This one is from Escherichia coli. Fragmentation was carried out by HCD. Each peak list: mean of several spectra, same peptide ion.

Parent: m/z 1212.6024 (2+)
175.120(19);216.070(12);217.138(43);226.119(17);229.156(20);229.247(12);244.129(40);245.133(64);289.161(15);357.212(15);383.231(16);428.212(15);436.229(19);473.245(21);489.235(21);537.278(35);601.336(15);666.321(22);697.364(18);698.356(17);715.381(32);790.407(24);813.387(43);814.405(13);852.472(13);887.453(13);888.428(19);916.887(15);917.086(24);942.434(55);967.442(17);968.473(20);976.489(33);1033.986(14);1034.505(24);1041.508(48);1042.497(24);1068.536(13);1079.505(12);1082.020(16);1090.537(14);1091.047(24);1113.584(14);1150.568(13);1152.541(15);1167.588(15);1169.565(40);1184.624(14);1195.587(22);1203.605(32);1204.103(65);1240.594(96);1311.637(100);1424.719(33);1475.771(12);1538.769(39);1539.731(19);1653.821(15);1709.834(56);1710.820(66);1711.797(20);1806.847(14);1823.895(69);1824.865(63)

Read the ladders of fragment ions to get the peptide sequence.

Precursor at m/z 1212.6024 and 2+, hence neutral mass 2423.190 Da.

y ions: C-terminus first, starting mass water plus a proton (19.018):
y1 175.120: +156.102 = R
y2 289.161: +114.041 = N
y3 436.229: +147.068 = F
y4 537.278: +101.049 = T
y5 666.321: +129.043 = E
y6 813.387: +147.066 = F
y7 942.434: +129.047 = E
y8 1041.508: +99.074 = V
y9 1169.565: +128.057 = Q
y10 1240.594: +71.029 = A
y11 1311.637: +71.043 = A
y12 1424.719: +113.082 = L/I
y13 1538.769: +114.050 = N
y15 1709.834: +171.065 = a gap that could be G + N
y16 1823.895: +114.061 = N
Difference between MH+ and the last y ion: 600.30 = a gap, not read here

b fragments, read from the N-terminus, starting with one proton (1.007):
b2 245.133: +244.126 = a gap that could be F + P, or L/I + M
b4 473.245: +228.112 = a gap that could be D + L/I, or E + V, or M + P
b5 601.336: +128.091 = K
b6 715.381: +114.045 = N
b? 1113.584: +398.203 = a gap, not read here
b? 1184.624: +71.040 = A

Combined: [244.126 Da][228.112 Da]KN[171.065 Da]NLAAQVEFETFNR. These steps give only the mass of each gap. Mass does not tell L from I, so L stands for either.

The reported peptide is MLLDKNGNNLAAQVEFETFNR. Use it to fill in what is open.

244.126 Da is ML, whose residues add up to 244.125.
228.112 Da is LD, whose residues add up to 228.111.
171.065 Da is GN, whose residues add up to 171.064.
The whole peptide comes to 2423.190 Da, against 2423.190 measured.

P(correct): 99%
Peak annotations: 175.120 y1 | 217.138 a2 | 244.129 DK internal | 245.133 b2 | 289.161 y2 | 357.212 LDK internal | 428.212 AQVE internal | 436.229 y3 | 473.245 b4 | 537.278 y4 | 601.336 b5 | 666.321 y5 | 697.364 b6-H2O | 698.356 b6-NH3 | 715.381 b6 | 813.387 y6 | 942.434 y7 | 976.489 y17^2 | 1033.986 y18^2 | 1041.508 y8 | 1042.497 y8 13C | 1068.536 b19^2 | 1082.020 y19-NH3^2 | 1090.537 y19^2 | 1091.047 y19^2 13C | 1113.584 b10 | 1152.541 y9-NH3 | 1167.588 b11-NH3 | 1169.565 y9 | 1184.624 b11 | 1203.605 prec-H2O^2 | 1204.103 prec-NH3^2 | 1240.594 y10 | 1311.637 y11 | 1424.719 y12 | 1538.769 y13 | 1709.834 y15 | 1710.820 y15 13C | 1711.797 y15 13C2 | 1806.847 y16-NH3 | 1823.895 y16